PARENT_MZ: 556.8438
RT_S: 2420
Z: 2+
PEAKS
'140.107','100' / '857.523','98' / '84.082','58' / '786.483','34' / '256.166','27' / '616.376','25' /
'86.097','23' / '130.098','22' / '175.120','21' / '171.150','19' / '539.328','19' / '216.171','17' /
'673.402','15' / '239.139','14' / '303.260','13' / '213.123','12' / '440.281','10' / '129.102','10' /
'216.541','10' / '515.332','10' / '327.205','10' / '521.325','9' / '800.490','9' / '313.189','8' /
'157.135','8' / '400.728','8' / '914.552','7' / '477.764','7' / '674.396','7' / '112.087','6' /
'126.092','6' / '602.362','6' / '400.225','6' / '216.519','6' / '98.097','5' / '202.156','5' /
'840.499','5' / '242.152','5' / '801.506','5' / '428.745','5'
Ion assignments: {"175.12": "y1 +R", "515.33": "y5", "616.38": "y6 +T", "800.49": "y7 +K(+56.03)", "857.52": "y8 +G", "521.33": "y9²⁺ +K(+56.03)", "256.17": "b2 +AK(+56.03)", "313.19": "b3 +G", "840.50": "y8-NH3", "239.14": "b2-NH3", "242.15": "int(AGL)", "86.10": "L/I immonium", "112.09": "R-NH3 immonium"}
Top candidate: AK(+56.03)GK(+56.03)TAGLVR [90%]
Elemental formula: C49H89N15O14
Calculated monoisotopic mass: 1111.6713 Da
Error: +1.5 ppm
Cleavages seen: 6 of 9
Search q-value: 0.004
Neutral mass: 1111.673 Da

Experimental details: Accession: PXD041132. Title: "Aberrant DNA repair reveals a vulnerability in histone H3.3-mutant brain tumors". Sample source (organism): Homo sapiens. Conditions of this sample: run type: blank. The peptides result from digestion with trypsin. The instrument was Q Exactive HF, and the fragmentation method was HCD.